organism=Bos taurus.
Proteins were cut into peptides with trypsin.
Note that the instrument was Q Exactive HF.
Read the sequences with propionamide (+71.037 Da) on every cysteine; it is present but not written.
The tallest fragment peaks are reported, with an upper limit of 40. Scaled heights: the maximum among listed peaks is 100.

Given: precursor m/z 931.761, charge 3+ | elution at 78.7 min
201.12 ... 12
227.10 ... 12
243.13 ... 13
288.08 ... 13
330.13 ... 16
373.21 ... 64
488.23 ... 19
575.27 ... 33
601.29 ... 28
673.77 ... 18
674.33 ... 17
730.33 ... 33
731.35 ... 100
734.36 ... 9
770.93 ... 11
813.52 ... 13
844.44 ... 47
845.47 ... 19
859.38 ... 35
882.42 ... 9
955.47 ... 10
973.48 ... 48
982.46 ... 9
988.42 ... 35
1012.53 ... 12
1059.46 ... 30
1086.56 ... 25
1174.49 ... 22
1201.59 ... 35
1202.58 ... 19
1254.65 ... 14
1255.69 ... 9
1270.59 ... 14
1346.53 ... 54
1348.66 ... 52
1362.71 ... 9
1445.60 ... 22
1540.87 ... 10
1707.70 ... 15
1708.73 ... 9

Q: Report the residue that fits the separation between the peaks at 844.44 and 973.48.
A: The separation is 129.04, consistent with glutamate (E) at residue mass 129.04.

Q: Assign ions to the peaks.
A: y3 373.21, y4 488.23, y5 575.27, y6 674.33, y7 731.35, y8 844.44, y9 973.48, y10 1086.56, y11 1201.59, y12 1348.66, b5 601.29, b6 730.33, b7 859.38, b8 988.42, b9 1059.46, b10 1174.49, b12 1346.53, b12^2+ 673.77, b13 1445.60, b15 1707.70, y9-H2O 955.47, internal PE 227.10, internal EI 243.13, internal N(+0.98)GD 288.08, internal EEA 330.13

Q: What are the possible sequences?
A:
#1 SRDEIEEEAN(+0.98)GDVFDIEIGVSDPEK: 0.99

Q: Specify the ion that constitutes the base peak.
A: m/z: 731.35 | Ion: y7 | Description: the last 7 residues (GVSDPEK), charge 1+

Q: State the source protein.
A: Sorting nexin-2 (SNX2, Q2TBW7), residues 127 to 151.